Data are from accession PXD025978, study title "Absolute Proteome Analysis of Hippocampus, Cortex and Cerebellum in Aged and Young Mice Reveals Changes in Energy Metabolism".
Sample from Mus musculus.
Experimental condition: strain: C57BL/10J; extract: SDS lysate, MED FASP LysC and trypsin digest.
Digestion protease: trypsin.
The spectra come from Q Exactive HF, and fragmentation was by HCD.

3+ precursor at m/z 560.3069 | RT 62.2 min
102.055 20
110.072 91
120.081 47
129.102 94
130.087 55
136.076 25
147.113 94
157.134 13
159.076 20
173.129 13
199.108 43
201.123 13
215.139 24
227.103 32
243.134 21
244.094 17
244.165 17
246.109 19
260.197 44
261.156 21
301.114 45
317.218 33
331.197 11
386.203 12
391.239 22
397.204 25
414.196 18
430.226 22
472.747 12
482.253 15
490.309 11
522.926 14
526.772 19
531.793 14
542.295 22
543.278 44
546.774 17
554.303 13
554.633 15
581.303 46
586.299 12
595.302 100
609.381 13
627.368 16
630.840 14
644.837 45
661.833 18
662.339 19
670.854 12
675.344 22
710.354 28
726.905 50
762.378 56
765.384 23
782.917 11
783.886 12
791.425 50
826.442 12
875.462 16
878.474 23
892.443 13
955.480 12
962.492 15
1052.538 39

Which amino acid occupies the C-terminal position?
K, that is, lysine.

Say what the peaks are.
m/z 147.113: y1
m/z 260.197: y2
m/z 391.239: y3
m/z 490.309: y4
m/z 627.368: y5
m/z 726.905: y13^2
m/z 791.425: y14^2
m/z 227.103: b2
m/z 1052.538: b10
m/z 526.772: b10^2
m/z 595.302: b11^2
m/z 644.837: b12^2
m/z 710.354: b13^2
m/z 129.102: y1-H2O
m/z 130.087: y1-NH3
m/z 782.917: y14-NH3^2
m/z 586.299: b11-H2O^2
m/z 199.108: a2
m/z 554.303: precursor-H2O^3
m/z 554.633: precursor-NH3^3
m/z 215.139: int EI-CO
m/z 243.134: int EI
m/z 102.055: imm E
m/z 110.072: imm H

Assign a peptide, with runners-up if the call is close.
PEIRLPSGSDHVMLK (99%)

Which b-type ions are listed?
b2, b10, b11, b12 and b13.

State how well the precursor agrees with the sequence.
Error in ppm: +6.9 (calculated m/z 560.3030).